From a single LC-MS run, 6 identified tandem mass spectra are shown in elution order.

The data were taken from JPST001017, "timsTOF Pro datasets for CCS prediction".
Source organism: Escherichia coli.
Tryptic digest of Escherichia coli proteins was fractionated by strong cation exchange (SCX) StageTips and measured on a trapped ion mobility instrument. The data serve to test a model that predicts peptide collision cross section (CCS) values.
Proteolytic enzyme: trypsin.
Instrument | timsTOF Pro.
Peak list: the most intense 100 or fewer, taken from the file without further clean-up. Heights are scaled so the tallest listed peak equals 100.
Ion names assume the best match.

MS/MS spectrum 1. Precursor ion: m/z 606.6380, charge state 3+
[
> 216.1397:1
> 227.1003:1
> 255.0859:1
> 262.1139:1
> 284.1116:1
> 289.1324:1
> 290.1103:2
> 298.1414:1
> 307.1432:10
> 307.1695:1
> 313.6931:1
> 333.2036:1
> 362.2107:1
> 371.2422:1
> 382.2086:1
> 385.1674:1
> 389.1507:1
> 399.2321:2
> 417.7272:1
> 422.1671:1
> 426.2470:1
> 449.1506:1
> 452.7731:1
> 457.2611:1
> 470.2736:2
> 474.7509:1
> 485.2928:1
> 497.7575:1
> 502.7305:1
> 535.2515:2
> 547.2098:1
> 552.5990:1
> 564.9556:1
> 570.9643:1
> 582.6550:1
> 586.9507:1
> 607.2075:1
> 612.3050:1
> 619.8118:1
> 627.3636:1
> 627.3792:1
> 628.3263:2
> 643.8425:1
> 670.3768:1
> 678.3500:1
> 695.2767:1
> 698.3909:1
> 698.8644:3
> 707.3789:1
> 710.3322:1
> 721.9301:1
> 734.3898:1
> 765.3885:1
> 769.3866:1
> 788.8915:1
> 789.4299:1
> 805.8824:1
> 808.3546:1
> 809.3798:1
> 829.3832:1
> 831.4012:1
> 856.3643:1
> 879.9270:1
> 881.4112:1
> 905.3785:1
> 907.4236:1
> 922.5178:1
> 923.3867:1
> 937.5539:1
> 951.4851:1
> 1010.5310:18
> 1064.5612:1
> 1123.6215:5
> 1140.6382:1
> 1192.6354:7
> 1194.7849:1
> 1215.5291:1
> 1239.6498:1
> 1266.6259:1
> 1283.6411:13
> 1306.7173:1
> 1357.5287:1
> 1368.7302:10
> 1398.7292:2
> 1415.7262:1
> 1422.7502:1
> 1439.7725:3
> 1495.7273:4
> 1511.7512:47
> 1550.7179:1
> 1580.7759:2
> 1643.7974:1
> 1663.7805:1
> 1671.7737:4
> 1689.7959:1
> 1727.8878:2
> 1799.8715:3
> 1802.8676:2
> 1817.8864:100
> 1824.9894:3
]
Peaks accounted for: 289.1324 (y2-H2O) | 290.1103 (y2-NH3) | 307.1432 (y2) | 313.6931 (b5 2+) | 362.2107 (b6 2+) | 371.2422 (a3) | 382.2086 (b3-NH3) | 385.1674 (internal-PTAD) | 399.2321 (b3) | 422.1671 (y3) | 470.2736 (b4) | 535.2515 (y4) | 695.2767 (y5) | 698.8644 (b12 2+) | 710.3322 (y12 2+) | 808.3546 (y6) | 831.4012 (y14 2+) | 905.3785 (y7-H2O) | 923.3867 (y7) | 1010.5310 (b9) | 1123.6215 (b10) | 1266.6259 (b11-NH3) | 1283.6411 (b11) | 1511.7512 (b13) | 1643.7974 (y14-H2O) | 1671.7737 (b14) | 1817.8864 (prec)
Candidate peptides:
#1 RLEARPTADLC[+57.0215]IDC[+57.0215]K (very strong)

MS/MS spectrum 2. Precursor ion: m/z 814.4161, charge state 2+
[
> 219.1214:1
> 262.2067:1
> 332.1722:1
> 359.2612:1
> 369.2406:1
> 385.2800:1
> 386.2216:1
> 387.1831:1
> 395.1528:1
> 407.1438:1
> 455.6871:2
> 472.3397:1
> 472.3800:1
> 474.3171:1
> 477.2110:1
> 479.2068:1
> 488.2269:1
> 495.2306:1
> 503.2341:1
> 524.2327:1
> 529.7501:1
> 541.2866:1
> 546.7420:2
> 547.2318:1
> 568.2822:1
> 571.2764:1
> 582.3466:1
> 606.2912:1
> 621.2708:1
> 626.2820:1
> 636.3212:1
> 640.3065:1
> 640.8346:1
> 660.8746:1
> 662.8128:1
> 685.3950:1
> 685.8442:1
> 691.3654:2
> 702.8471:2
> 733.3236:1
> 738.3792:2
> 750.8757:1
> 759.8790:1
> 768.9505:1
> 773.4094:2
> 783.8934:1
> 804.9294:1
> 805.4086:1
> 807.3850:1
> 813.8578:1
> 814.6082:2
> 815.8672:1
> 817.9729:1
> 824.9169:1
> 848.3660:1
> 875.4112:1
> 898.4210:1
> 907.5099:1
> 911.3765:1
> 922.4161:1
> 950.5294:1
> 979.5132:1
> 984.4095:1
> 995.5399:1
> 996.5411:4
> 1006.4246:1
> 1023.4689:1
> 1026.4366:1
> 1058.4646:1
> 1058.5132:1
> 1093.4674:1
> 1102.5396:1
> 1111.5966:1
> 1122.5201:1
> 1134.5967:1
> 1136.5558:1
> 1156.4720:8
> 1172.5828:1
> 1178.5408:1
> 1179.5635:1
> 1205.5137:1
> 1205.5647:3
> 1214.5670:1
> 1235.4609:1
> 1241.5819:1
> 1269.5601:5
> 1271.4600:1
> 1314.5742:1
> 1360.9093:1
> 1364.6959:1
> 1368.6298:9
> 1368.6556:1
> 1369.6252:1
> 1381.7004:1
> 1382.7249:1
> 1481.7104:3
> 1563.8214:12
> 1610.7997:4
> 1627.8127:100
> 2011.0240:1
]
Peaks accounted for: 359.2612 (y3) | 477.2110 (b4-H2O) | 568.2822 (b5-CH4SO) | 626.2820 (b11-H2O 2+) | 640.8346 (y11 2+) | 691.3654 (y12 2+) | 733.3236 (b6) | 805.4086 (prec-H2O 2+) | 979.5132 (y9-NH3) | 996.5411 (y9) | 1156.4720 (b10) | 1205.5647 (b11-CH4SO) | 1269.5601 (b11) | 1364.6959 (y12-NH3) | 1368.6298 (b12) | 1369.6252 (b12 isotope) | 1481.7104 (b13) | 1627.8127 (prec)
Candidate peptides:
#1 M[+15.9949]VTFHTNHGDIVIK (strong)

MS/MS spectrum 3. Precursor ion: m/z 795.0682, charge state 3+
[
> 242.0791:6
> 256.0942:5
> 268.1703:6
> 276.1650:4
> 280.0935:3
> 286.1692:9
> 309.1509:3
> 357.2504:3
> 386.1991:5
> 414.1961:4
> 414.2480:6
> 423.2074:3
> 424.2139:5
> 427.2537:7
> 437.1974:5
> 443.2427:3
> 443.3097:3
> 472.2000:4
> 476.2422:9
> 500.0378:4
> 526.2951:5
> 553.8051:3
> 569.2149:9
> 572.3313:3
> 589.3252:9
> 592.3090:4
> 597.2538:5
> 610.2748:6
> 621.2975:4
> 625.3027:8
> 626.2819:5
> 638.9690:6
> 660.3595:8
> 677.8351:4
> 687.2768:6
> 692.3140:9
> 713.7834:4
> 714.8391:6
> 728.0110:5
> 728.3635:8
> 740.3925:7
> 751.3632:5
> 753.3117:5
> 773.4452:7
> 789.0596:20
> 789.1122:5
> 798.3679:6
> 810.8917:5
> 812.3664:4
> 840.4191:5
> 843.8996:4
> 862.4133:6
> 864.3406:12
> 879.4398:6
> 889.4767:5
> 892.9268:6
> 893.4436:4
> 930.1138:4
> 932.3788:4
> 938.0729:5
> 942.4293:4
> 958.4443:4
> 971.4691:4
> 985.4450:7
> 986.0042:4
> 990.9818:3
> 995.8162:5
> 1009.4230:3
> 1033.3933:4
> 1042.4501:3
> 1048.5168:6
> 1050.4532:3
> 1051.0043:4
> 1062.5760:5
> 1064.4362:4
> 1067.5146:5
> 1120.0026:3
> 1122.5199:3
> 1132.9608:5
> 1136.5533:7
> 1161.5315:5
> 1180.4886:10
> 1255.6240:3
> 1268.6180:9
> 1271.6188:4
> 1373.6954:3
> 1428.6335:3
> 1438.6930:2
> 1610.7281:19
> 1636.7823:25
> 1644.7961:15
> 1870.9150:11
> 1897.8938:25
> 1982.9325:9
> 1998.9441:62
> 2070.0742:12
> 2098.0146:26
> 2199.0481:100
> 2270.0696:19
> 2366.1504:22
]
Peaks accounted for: 276.1650 (y2) | 286.1692 (b3) | 476.2422 (y4) | 589.3252 (y5) | 625.3027 (b12-H2O 2+) | 660.3595 (y6) | 773.4452 (y7) | 789.0596 (prec-H2O 3+) | 862.4133 (b16 2+) | 1610.7281 (b15) | 1636.7823 (y15) | 1897.8938 (y17) | 1998.9441 (y18) | 2098.0146 (y19) | 2199.0481 (y20) | 2270.0696 (y21)
Candidate peptides:
#1 IATVTNFPHGNDDIDIALAETR (very strong)

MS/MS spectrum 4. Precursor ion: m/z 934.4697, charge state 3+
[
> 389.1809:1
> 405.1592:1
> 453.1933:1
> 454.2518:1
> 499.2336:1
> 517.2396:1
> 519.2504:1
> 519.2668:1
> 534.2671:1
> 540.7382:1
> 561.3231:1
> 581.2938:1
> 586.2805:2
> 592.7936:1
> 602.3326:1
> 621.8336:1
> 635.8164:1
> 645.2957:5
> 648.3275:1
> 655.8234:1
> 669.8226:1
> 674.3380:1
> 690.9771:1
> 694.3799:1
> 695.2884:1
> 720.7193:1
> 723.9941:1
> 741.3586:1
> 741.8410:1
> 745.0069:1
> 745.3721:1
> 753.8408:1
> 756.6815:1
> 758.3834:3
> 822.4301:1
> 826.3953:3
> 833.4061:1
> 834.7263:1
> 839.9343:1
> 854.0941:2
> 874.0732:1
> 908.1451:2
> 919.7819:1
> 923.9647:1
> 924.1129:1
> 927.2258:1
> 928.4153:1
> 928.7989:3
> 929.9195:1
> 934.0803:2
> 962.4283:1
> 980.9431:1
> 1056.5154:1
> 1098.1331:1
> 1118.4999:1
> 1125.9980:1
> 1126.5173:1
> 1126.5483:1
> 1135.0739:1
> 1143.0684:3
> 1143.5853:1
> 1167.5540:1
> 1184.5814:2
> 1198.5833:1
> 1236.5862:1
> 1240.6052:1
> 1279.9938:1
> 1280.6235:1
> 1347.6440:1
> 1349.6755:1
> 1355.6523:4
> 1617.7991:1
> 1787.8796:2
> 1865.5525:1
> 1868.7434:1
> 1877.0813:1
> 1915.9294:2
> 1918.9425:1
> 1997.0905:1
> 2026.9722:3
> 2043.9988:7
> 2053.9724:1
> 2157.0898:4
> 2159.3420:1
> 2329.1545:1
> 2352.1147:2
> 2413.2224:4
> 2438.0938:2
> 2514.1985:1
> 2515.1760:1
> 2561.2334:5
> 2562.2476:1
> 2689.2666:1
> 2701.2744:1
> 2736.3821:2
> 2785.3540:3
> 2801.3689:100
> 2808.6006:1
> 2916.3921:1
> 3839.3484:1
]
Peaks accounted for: 389.1809 (b3) | 499.2336 (b4-H2O) | 517.2396 (b4) | 519.2668 (y8 2+) | 581.2938 (b5-CH4SO) | 592.7936 (y9 2+) | 645.2957 (b5) | 674.3380 (y10 2+) | 694.3799 (y5) | 741.3586 (b6-NH3) | 758.3834 (b6) | 928.7989 (prec-NH3 3+) | 1143.0684 (y18 2+) | 1167.5540 (y9-NH3) | 1184.5814 (y9) | 1198.5833 (y19-NH3 2+) | 1280.6235 (y20 2+) | 1347.6440 (y10) | 1355.6523 (b11) | 1617.7991 (b13) | 1787.8796 (y14) | 1915.9294 (y15) | 2026.9722 (y16-NH3) | 2043.9988 (y16) | 2157.0898 (y17) | 2413.2224 (y19) | 2514.1985 (b20) | 2801.3689 (prec)
Candidate peptides:
#1 LQM[+15.9949]QQLQQNNIVYFDLDKYDIR (strong)

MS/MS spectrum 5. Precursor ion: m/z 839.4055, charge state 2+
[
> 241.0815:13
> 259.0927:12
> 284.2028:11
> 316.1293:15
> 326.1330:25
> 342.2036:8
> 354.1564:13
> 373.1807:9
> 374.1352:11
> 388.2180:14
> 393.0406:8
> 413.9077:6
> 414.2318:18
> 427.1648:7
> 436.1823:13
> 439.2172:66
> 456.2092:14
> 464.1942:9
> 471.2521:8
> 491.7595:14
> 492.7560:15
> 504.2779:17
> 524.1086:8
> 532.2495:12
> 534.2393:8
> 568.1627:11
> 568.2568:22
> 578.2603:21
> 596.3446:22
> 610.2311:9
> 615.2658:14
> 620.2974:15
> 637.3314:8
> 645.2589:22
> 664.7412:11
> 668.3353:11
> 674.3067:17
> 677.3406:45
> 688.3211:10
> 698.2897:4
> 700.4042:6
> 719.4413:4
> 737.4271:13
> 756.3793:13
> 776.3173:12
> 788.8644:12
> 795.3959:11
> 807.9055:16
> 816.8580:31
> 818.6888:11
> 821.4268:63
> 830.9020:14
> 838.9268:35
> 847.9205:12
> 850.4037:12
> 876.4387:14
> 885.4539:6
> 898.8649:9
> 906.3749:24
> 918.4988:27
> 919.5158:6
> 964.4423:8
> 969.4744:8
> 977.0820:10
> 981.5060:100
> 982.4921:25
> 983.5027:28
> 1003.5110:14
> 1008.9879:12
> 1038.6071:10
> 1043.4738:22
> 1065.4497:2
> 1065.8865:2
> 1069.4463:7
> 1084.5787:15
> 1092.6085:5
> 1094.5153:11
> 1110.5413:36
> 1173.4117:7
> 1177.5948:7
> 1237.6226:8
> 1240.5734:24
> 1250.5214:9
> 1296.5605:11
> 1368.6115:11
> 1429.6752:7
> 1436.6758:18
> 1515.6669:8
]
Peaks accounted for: 316.1293 (internal-PM[+15.9949]A) | 326.1330 (b3) | 342.2036 (internal-VLE) | 374.1352 (internal-EPM[+15.9949]) | 439.2172 (b4) | 534.2393 (internal-PM[+15.9949]AAF) | 568.2568 (b5) | 620.2974 (y11 2+) | 668.3353 (y12-NH3 2+) | 737.4271 (y7) | 830.9020 (prec-NH3 2+) | 981.5060 (y9) | 1065.4497 (b10-H2O) | 1110.5413 (y10)
Candidate peptides:
#1 [-17.0265]-QDVLEEPM[+15.9949]AAFLTSK (strong)

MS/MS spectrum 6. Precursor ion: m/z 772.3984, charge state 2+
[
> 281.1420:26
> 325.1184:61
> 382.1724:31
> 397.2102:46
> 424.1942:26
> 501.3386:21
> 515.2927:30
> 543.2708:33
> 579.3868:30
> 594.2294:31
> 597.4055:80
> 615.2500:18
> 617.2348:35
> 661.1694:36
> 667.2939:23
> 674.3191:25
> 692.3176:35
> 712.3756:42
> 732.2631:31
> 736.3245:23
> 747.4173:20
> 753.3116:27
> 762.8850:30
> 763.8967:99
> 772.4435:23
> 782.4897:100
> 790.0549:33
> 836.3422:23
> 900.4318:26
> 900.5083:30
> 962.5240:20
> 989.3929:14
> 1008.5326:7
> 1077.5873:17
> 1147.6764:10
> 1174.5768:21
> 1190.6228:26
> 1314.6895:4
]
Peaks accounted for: 597.4055 (y5) | 615.2500 (b5) | 763.8967 (prec-NH3 2+) | 782.4897 (y7) | 1190.6228 (y10)
Candidate peptides:
#1 [-17.0265]-QLENM[+15.9949]FGQPLLVR (strong)